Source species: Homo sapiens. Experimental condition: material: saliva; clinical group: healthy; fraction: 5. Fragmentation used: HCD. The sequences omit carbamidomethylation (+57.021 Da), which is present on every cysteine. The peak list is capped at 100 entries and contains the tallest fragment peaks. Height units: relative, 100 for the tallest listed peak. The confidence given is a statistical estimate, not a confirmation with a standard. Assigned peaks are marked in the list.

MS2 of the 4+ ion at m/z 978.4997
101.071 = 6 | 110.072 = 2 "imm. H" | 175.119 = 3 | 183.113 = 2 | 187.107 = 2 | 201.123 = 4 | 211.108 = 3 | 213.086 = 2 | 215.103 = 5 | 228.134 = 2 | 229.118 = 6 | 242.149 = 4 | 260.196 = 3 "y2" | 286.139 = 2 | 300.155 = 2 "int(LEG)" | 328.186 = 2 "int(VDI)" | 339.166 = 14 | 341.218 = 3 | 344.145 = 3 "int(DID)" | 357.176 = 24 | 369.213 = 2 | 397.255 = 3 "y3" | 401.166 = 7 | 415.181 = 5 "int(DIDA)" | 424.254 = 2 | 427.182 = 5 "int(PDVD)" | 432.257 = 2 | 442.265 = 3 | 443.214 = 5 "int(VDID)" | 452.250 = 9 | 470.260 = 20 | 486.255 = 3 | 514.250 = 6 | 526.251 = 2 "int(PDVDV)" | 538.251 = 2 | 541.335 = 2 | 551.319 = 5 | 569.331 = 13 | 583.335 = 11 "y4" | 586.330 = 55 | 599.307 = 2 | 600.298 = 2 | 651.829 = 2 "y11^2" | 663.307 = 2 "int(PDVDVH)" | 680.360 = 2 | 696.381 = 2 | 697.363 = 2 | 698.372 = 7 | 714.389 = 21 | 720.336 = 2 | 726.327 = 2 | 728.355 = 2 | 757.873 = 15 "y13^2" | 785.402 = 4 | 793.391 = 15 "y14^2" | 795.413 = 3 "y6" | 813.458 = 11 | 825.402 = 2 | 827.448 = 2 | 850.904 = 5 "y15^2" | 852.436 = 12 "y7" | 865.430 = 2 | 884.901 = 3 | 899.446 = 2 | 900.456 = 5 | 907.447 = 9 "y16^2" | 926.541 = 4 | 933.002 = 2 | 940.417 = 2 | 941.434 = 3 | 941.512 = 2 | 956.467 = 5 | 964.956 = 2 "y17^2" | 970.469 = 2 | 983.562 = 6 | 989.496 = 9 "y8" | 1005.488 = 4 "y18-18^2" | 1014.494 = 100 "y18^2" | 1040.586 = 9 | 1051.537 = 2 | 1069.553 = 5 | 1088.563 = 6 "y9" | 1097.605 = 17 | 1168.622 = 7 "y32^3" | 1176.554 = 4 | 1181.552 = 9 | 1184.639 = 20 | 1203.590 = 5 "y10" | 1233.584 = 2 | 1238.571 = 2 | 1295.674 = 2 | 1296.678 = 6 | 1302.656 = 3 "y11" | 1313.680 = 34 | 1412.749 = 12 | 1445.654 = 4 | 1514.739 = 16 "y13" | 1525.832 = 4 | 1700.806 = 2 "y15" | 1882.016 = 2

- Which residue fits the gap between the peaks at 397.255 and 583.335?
  The residue matching the gap of 186.080 is tryptophan (W), residue mass 186.079.

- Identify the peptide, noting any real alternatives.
  EYDVTVPKLEGELKGPKVDIDAPDVDVHGPDWHLK (prob. 99%)

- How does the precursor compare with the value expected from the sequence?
  A theoretical m/z of 978.5020 puts the error at -2.3 ppm.

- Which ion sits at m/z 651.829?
  At m/z 651.829: y11^2, corresponding to the last 11 residues (VDVHGPDWHLK), charge 2+.